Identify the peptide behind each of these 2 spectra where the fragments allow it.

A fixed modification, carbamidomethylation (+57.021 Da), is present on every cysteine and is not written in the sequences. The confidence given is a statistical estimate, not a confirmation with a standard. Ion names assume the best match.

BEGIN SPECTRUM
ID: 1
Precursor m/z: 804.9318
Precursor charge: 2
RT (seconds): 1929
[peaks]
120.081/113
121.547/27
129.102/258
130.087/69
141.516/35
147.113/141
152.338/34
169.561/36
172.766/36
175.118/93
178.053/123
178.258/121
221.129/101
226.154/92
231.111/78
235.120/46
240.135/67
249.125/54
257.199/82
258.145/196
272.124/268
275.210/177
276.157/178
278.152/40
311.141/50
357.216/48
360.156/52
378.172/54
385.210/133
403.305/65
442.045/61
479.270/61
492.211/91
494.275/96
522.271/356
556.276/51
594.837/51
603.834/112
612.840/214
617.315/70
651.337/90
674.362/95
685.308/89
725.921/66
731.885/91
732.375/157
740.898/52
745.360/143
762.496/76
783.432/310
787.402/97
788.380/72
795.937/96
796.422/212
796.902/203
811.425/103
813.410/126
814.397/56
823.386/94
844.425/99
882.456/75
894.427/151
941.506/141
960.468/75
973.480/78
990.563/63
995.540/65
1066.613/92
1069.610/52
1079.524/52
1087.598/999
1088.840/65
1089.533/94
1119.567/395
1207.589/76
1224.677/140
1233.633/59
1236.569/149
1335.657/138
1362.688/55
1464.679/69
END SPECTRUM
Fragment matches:
mz,ion
129.102,y1-H2O
130.087,y1-NH3
147.113,y1
257.199,y2-H2O
272.124,b2
275.210,y2
357.216,a3
385.210,b3
403.305,y3
494.275,a4
522.271,b4
603.834,y10-H2O++
612.840,y10++
685.308,internal PSLEEE
725.921,y12++
731.885,b12++
795.937,precursor-H2O++
796.422,precursor-NH3++
990.563,y8
1069.610,y9-H2O
1087.598,y9
1224.677,y10
Peptide: [Carbamyl]-DLLHPSLEEEKKK
Chance of being right: 0.80

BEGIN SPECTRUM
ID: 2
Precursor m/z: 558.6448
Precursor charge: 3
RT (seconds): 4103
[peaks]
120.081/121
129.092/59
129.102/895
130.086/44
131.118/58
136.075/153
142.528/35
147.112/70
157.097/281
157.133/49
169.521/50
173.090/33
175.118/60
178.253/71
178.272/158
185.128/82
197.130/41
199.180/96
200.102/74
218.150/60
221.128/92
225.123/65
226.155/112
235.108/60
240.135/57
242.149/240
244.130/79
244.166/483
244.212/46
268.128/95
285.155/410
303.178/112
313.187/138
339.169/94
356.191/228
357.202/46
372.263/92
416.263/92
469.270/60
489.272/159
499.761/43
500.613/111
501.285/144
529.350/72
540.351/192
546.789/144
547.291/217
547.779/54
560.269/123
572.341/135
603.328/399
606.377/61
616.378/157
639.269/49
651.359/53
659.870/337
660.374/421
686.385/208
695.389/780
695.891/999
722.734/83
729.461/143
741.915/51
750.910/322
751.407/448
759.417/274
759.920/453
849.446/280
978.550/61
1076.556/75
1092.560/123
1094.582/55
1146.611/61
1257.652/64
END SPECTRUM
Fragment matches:
mz,ion
129.102,a1
130.086,y1-NH3
136.075,imm. Y
147.112,y1
157.097,b1
157.133,internal AL-CO
185.128,internal AL
200.102,internal QA
226.155,y2-H2O
242.149,y4-H2O++
244.130,internal DK
244.166,y2
268.128,b2-NH3
285.155,b2
313.187,internal QAL
339.169,b3-NH3
356.191,b3
372.263,y3
469.270,b4
489.272,y8++
546.789,y9++
572.341,y5
603.328,y10++
651.359,y11-NH3++
659.870,y11++
660.374,y11++ iso1
686.385,y6
695.389,y12++
695.891,y12++ iso1
750.910,y13-NH3++
751.407,y13-NH3++ iso1
759.417,y13++
759.920,y13++ iso1
849.446,y7
1092.560,y9
Peptide: [Carbamyl]-IQALLDKYNAEKPK
Chance of being right: 0.75

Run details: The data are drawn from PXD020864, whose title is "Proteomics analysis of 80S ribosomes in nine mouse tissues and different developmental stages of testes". Sample species: Mus musculus. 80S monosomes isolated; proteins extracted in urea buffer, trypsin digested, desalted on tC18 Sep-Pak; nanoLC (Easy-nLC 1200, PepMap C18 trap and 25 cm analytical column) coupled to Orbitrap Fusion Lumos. Conditions of this sample: material: kidney; time: adult; extract: 80S ribosome (monosome) proteins. The proteins underwent trypsin digestion. Spectra from Orbitrap Fusion Lumos, fragmentation method HCD.